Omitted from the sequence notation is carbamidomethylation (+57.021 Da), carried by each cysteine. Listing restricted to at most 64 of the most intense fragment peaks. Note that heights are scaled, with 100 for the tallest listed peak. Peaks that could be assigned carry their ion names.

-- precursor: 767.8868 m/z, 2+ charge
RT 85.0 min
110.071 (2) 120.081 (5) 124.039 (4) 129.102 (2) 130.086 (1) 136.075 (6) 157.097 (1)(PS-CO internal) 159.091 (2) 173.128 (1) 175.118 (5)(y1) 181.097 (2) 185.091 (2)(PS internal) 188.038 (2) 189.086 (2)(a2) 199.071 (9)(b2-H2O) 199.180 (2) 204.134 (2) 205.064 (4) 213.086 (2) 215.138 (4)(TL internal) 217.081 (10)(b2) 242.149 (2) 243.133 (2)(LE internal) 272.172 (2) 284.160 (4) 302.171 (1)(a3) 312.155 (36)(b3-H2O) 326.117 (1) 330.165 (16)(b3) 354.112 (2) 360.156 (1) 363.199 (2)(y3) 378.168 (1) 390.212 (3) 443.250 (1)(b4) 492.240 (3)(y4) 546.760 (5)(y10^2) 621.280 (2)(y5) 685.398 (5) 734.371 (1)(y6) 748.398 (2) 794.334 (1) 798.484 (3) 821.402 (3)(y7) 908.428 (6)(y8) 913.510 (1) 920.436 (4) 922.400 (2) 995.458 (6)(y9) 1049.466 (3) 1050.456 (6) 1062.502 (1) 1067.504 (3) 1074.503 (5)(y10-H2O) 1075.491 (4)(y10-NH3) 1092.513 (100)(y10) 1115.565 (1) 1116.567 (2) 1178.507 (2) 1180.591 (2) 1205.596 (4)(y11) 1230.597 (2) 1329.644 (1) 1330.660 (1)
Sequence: DTLIPSSSLEESTR (confident, 99%)
Molecular formula: C63H107N17O27 | Calculated mass: 1533.7522 Da | Explained intensity: 71% | Bonds covered: 11 of 13 | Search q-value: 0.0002 | Source protein: Gasdermin pore forming domain-containing protein (MEDL_1175, A0A8S3PQT0) | Protein positions: 40-53 | Organism: Mytilus edulis | Order taken from the database: D1-T2, S12-T13

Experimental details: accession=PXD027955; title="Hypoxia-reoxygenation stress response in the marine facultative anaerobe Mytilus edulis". Organism: Mytilus edulis. The sample: material: digestive gland mitochondria; extract: phosphoprotein enrichment; treatment: hypoxia-reoxygenation (10 min anoxia, 15 min reoxygenation). Protease used: trypsin. Spectrometer: Q Exactive.